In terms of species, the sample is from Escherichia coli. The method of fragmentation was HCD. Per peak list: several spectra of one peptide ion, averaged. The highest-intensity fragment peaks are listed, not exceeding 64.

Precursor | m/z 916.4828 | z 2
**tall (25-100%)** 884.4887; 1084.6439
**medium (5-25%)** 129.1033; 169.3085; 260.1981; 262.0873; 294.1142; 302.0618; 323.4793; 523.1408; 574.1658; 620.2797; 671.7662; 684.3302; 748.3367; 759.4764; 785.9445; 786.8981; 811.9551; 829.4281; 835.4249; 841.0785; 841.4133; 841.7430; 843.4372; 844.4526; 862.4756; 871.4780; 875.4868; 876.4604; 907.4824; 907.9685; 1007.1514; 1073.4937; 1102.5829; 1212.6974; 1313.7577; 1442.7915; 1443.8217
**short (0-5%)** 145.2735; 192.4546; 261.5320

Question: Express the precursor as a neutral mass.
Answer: 1830.951 Da. Working: subtract the proton mass 1.00728 from the m/z, then multiply by 2.

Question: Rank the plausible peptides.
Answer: M(+15.99)NKETQPIDRETLLK
Probability: 99%

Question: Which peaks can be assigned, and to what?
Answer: y1-H2O at 129.1033 | y2 at 260.1981 | b2 at 262.0873 | b5 at 620.2797 | b6-CH4SO at 684.3302 | b6 at 748.3367 | y6 at 759.4764 | y13^2 at 785.9445 | b13^2 at 786.8981 | b14^2 at 843.4372 | precursor-CH4SO^2 at 884.4887 | precursor-H2O^2 at 907.4824 | precursor-NH3^2 at 907.9685 | b9 at 1073.4937 | y9 at 1084.6439 | y10 at 1212.6974 | y11 at 1313.7577 | y12 at 1442.7915

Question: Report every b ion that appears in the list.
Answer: b2, b5, b6, b9, b13 and b14.

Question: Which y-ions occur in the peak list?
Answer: y2, y6, y9, y10, y11, y12 and y13.